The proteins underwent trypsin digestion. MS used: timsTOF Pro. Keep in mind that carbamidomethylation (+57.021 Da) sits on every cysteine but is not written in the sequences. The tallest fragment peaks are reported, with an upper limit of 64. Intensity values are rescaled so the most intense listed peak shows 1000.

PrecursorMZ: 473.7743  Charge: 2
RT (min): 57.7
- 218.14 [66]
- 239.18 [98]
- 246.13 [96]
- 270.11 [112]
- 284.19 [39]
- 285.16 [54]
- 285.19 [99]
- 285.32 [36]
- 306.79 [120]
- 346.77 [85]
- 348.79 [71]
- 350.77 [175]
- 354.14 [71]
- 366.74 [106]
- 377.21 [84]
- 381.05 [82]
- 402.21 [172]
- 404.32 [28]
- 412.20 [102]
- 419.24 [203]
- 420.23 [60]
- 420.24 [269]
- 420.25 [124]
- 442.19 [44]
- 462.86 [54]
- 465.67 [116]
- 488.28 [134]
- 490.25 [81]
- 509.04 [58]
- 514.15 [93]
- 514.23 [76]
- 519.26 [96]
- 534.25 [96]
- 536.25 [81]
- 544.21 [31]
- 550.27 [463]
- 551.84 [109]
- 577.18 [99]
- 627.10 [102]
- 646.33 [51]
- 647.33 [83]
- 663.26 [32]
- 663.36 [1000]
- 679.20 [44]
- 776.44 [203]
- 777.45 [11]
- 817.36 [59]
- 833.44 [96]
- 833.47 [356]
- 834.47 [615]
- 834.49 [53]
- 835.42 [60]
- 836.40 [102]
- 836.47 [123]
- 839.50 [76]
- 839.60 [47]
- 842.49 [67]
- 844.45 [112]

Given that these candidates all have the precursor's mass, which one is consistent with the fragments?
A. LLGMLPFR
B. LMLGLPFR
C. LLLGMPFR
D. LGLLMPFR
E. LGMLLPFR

LGLLMPFR, labeled D. Matched b and y ions per candidate: 4 for A, 2 for B, 3 for C, 6 for D and 3 for E.

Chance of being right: 0.99
Peak identities:
663.36 y(5)
550.27 y(4)
833.47 y(7)
419.24 y(3)
776.44 y(6)
402.21 y(3)-NH3
646.33 y(5)-NH3
284.19 b(3)